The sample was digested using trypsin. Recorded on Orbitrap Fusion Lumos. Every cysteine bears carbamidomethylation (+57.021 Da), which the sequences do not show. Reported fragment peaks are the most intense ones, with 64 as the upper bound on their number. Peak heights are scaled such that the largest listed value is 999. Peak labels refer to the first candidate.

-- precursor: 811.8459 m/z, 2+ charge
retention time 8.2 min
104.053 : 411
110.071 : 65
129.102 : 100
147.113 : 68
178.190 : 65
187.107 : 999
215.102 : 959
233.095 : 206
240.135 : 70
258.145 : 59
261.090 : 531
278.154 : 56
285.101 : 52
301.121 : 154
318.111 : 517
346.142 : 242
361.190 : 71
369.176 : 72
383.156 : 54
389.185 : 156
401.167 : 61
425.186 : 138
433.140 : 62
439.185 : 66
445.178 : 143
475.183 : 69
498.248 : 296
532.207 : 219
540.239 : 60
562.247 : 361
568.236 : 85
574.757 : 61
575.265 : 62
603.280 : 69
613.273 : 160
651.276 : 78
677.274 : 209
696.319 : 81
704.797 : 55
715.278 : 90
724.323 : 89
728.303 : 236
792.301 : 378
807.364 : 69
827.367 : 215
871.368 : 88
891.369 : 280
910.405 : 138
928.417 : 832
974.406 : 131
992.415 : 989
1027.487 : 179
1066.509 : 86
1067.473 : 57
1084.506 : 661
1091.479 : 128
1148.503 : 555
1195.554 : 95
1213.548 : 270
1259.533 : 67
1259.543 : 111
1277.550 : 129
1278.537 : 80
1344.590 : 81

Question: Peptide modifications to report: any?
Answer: Reportable modification: yes; oxidation on M12.

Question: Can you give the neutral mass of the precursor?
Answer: M = (m/z − 1.00728) × 2 = 1621.677 Da.

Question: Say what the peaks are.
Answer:
- y1 +K, 147.113
- y2 +M, 278.154
- y3 +M(ox), 425.186
- y4 +H, 562.247
- y5 +D, 677.274
- y6 +D, 792.301
- y7 +V, 891.369
- y8 +T, 992.415
- y9 +V, 1091.479
- y10 +G, 1148.503
- y10²⁺, 574.757
- y11 +E, 1277.550
- y12²⁺ +M, 704.797
- b2 +DV, 215.102
- b3 +M, 346.142
- b4 +E, 475.183
- b5 +G, 532.207
- y1-H2O, 129.102
- y3-CH4SO, 361.190
- y4-CH4SO, 498.248
- y5-CH4SO, 613.273
- y6-CH4SO, 728.303
- y7-CH4SO, 827.367
- y8-CH4SO, 928.417
- y8-H2O, 974.406
- y9-CH4SO, 1027.487
- y10-CH4SO, 1084.506
- y11-CH4SO, 1213.548
- y11-H2O, 1259.543
- y12-CH4SO, 1344.590
- a2, 187.107
- internal ME-CO, 233.095
- internal GVT-H2O, 240.135
- internal GVT, 258.145
- internal ME, 261.090
- internal HM(ox), 285.101
- internal MEG, 318.111
- Imm-M, 104.053
- Imm-H, 110.071

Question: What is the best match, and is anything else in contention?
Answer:
  DVMEGVTVDDHM(ox)MK | 90%
  DVMEGVTVDDHMM(ox)K | 10%
Same sequence; the site is what is uncertain.

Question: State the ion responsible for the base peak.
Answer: m/z 187.107 is a2: the first 2 residues (DV), charge 1+, minus CO.

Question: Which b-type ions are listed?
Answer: b2, b3, b4 and b5.